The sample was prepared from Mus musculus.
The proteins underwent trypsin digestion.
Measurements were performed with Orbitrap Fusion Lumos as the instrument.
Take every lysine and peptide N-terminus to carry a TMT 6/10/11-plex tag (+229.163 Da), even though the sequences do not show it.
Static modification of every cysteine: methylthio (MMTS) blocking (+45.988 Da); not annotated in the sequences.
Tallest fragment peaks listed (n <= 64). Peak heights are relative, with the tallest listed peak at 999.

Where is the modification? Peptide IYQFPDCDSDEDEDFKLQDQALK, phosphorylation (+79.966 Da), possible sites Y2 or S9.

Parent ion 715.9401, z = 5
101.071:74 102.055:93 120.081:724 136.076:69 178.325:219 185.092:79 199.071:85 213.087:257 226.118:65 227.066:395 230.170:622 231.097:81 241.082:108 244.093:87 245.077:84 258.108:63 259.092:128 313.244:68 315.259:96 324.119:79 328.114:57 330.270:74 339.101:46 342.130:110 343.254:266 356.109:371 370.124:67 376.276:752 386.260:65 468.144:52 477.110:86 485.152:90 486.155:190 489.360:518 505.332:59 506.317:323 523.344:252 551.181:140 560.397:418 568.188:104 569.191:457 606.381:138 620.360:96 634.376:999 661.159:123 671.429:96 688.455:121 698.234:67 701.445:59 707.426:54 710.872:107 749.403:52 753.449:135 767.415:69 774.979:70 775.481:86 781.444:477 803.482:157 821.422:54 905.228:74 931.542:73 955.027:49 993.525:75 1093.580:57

The modification must be on S9, not on Y2, to fit b2 at 506.317, b3 at 634.376 and b4 at 781.444. The modified residue is S9: IYQFPDCDS[+79.9663]DEDEDFKLQDQALK.

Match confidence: near certain
Fragment matches:
- Q immonium, 101.071
- E immonium, 102.055
- F immonium, 120.081
- Y immonium, 136.076
- internal PD-CO, 185.092
- internal PD, 213.087
- internal DE-H2O, 227.066
- whole tag, 230.170
- internal QD, 244.093
- internal DE, 245.077
- a1, 315.259
- b1, 343.254
- y1, 376.276
- internal PDCD, 477.110
- y2, 489.360
- internal FK, 505.332
- b2, 506.317
- y3, 560.397
- a3, 606.381
- internal DFK, 620.360
- b3, 634.376
- y4-NH3, 671.429
- y4, 688.455
- y8 2+, 701.445
- internal EDFK, 749.403
- a4, 753.449
- y9 2+, 774.979
- y9 2+ iso1, 775.481
- b4, 781.444
- y5, 803.482
- y6, 931.542
- b6, 993.525